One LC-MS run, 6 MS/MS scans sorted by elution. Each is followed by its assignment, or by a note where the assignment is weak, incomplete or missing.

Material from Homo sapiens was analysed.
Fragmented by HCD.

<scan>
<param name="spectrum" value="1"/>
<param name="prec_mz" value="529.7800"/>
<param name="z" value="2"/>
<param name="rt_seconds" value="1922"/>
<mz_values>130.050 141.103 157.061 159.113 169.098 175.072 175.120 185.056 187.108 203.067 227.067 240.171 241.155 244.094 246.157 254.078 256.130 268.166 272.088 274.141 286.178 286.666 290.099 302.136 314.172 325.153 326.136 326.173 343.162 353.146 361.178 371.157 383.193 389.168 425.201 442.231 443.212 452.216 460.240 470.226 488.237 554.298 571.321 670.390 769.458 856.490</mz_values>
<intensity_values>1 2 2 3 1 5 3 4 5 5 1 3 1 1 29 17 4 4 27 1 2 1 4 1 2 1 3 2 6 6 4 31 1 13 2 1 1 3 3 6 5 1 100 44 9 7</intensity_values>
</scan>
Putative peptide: DSSVVPLDAR (almost certain)
Neutral mass: 1057.545 Da
Labelled peaks: 175.120 [y(1)] | 246.157 [y(2)] | 571.321 [y(5)] | 670.390 [y(6)] | 769.458 [y(7)] | 856.490 [y(8)] | 203.067 [b(2)] | 290.099 [b(3)] | 389.168 [b(4)] | 488.237 [b(5)] | 554.298 [y(5)-NH3] | 185.056 [b(2)-H2O] | 272.088 [b(3)-H2O] | 371.157 [b(4)-H2O] | 470.226 [b(5)-H2O] | 175.072 [a(2)] | 460.240 [a(5)] | 159.113 [internal-SV-CO] | 169.098 [internal-SV-H2O] | 187.108 [internal-SV] | 256.130 [internal-SSV-H2O] | 268.166 [internal-SVV-H2O] | 274.141 [internal-SSV] | 286.178 [internal-SVV] | 326.173 [internal-PLD]

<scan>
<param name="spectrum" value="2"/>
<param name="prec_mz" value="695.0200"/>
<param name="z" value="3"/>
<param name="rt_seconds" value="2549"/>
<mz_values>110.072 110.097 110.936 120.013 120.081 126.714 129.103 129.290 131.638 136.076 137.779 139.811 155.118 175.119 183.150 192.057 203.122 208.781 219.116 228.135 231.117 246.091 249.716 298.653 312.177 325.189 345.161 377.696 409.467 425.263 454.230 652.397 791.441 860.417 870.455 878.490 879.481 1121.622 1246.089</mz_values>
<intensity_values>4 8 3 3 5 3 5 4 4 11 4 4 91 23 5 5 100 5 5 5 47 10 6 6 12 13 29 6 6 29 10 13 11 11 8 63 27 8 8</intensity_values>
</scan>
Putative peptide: VMNPINEYKDPENILHR isolated at M+1 (more likely than not) / VMNPIN(deam)EYKDPENILHR (less likely)
Neutral mass: 2082.038 Da (M+1 peak)
Labelled peaks for the first candidate: 175.119 [y(1)] | 312.177 [y(2)] | 425.263 [y(3)] | 652.397 [y(5)] | 878.490 [y(7)] | 1121.622 [y(9)] | 231.117 [b(2)] | 345.161 [b(3)] | 203.122 [a(2)] | 228.135 [internal-IN] | 246.091 [internal-MN] | 325.189 [internal-NPI] | 454.230 [internal-PINE] | 110.072 [immonium H] | 136.076 [immonium Y]

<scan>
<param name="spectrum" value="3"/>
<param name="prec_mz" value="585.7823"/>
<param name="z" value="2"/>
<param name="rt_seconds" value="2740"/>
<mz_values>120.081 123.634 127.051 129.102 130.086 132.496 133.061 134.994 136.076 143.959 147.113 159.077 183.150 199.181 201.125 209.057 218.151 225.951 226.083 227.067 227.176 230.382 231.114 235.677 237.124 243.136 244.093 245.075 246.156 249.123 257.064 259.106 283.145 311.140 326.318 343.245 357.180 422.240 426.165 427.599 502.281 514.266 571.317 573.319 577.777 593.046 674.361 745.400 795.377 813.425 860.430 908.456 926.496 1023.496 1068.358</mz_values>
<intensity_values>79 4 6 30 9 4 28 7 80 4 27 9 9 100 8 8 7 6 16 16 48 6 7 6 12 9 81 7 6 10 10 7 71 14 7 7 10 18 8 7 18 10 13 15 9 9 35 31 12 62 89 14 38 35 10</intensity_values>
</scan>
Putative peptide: FYDATAHFAK (almost certain)
Neutral mass: 1169.550 Da
Labelled peaks: 147.113 [y(1)] | 218.151 [y(2)] | 502.281 [y(4)] | 573.319 [y(5)] | 674.361 [y(6)] | 745.400 [y(7)] | 860.430 [y(8)] | 1023.496 [y(9)] | 311.140 [b(2)] | 426.165 [b(3)] | 129.102 [y(1)-H2O] | 130.086 [y(1)-NH3] | 201.125 [y(2)-NH3] | 283.145 [a(2)] | 120.081 [immonium F] | 136.076 [immonium Y]

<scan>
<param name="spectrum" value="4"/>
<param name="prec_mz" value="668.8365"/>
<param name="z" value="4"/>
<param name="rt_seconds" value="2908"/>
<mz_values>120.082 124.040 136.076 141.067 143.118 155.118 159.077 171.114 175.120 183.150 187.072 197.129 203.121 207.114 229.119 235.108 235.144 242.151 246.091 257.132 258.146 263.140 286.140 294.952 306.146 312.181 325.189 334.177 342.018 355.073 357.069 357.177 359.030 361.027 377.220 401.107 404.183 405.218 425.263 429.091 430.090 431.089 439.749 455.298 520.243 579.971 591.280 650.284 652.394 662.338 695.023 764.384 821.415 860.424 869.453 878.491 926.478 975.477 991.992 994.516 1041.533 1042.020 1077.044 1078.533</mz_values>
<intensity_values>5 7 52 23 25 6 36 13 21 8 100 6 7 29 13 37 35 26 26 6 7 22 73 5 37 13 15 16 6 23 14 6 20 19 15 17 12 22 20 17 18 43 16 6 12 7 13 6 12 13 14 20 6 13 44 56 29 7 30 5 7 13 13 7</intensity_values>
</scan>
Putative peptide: GEVYAAVMNPINEYKDPENILHR (almost certain)
Neutral mass: 2671.317 Da
Labelled peaks: 175.120 [y(1)] | 312.181 [y(2)] | 425.263 [y(3)] | 652.394 [y(5)] | 878.491 [y(7)] | 439.749 [y(7)++] | 764.384 [y(12)++] | 869.453 [y(14)++] | 579.971 [y(14)+++] | 926.478 [y(15)++] | 991.992 [y(16)++] | 1041.533 [y(17)++] | 1077.044 [y(18)++] | 187.072 [b(2)] | 286.140 [b(3)] | 520.243 [b(5)] | 591.280 [b(6)] | 159.077 [a(2)] | 258.146 [a(3)] | 143.118 [internal-AV-CO] | 171.114 [internal-AV] | 207.114 [internal-YA-CO] | 229.119 [internal-EV] | 235.108 [internal-YA] | 235.144 [internal-VY-CO] | 242.151 [internal-AAV] | 246.091 [internal-MN] | 263.140 [internal-VY] | 306.146 [internal-YAA] | 325.189 [internal-NPI] | 334.177 [internal-VYA] | 357.177 [internal-INE] | 405.218 [internal-VYAA] | 136.076 [immonium Y]

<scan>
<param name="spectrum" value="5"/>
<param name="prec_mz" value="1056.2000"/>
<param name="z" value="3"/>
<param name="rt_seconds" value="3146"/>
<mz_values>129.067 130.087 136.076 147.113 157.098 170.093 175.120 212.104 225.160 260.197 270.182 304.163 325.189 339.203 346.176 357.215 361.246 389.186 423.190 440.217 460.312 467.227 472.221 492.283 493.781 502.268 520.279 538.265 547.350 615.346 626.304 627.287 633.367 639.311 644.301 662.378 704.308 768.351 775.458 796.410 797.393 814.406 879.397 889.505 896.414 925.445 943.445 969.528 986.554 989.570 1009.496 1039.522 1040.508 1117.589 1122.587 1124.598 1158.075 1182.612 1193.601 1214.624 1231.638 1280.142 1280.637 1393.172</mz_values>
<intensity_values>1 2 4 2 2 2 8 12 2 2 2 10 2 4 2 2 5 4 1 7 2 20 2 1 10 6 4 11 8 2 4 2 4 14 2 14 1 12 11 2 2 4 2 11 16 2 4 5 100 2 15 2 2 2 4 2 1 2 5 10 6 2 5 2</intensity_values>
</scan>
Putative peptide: LLRTNQQTAGLEIM(ox)EQMALLQETAYER (about even) / LLRTNQQTAGLEIMEQM(ox)ALLQETAYER (less likely)
Neutral mass: 3165.578 Da
Labelled peaks for the first candidate: 175.120 [y(1)] | 304.163 [y(2)] | 467.227 [y(3)] | 538.265 [y(4)] | 639.311 [y(5)] | 768.351 [y(6)] | 896.414 [y(7)] | 1009.496 [y(8)] | 1122.587 [y(9)] | 879.397 [y(7)-NH3] | 136.076 [immonium Y]

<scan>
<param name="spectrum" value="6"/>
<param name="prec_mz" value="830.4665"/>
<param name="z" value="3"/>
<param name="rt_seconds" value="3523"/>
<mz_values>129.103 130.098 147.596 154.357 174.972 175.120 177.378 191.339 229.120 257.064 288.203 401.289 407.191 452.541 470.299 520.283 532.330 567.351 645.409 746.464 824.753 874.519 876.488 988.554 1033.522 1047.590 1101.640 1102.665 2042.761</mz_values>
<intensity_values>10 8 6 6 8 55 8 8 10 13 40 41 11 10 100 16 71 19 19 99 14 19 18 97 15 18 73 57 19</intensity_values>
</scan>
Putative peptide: KVELPPPDLGPSSALNQTLMLLR (almost certain)
Neutral mass: 2488.378 Da
Labelled peaks: 175.120 [y(1)] | 288.203 [y(2)] | 401.289 [y(3)] | 532.330 [y(4)] | 645.409 [y(5)] | 746.464 [y(6)] | 874.519 [y(7)] | 988.554 [y(8)] | 1101.640 [y(9)] | 470.299 [b(4)] | 567.351 [b(5)] | 876.488 [b(8)] | 229.120 [internal-VE] | 407.191 [internal-PPPD]